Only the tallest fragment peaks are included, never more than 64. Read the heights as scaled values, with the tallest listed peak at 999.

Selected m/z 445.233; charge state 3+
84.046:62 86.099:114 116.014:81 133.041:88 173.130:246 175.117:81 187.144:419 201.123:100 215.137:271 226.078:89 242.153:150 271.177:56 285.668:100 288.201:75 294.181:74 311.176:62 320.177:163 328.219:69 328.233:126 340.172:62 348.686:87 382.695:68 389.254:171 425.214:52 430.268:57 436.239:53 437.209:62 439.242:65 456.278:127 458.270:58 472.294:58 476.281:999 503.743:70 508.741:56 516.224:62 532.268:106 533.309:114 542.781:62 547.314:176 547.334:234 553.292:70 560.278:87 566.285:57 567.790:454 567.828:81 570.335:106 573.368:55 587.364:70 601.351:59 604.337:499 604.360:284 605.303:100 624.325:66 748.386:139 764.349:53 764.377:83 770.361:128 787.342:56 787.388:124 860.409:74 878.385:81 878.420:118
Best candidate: TLIQNC[Carbamidomethyl]GASTIR, probability 99%
Elemental formula: C54H96N18O19S; Intensity explained: 52%; Backbone bonds with an ion: 10 of 11; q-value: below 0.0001; Source protein: T-complex protein 1 subunit gamma (CCT3, P49368); Protein's organism: Homo sapiens; Residues whose order the peaks leave open: T1-L2
Fragment assignments:
y1 175.117
y2 288.201
y3 389.254
y4 476.281
y5 547.314
y6 604.337
y7 764.377
y7^2 382.695
y8 878.420
y9^2 503.743
y10^2 560.278
b2 215.137
b3 328.219
b4 456.278
b5 570.335
b7 787.388
y2-17 271.177
y4-18 458.270
y8-18 860.409
b5-17 553.292
b7-17 770.361
a2 187.144
internal IQNC[Carbamidomethyl] 516.224
imm. L/I 86.099
imm. C(cam) 133.041

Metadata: Sample from Homo sapiens. Conditions of this sample: strain: 201B7 induced pluripotent stem cell line (passage 32); material: cell lysate tryptic digest. Proteins were digested with trypsin. Tandem mass spectra were obtained on TripleTOF 5600.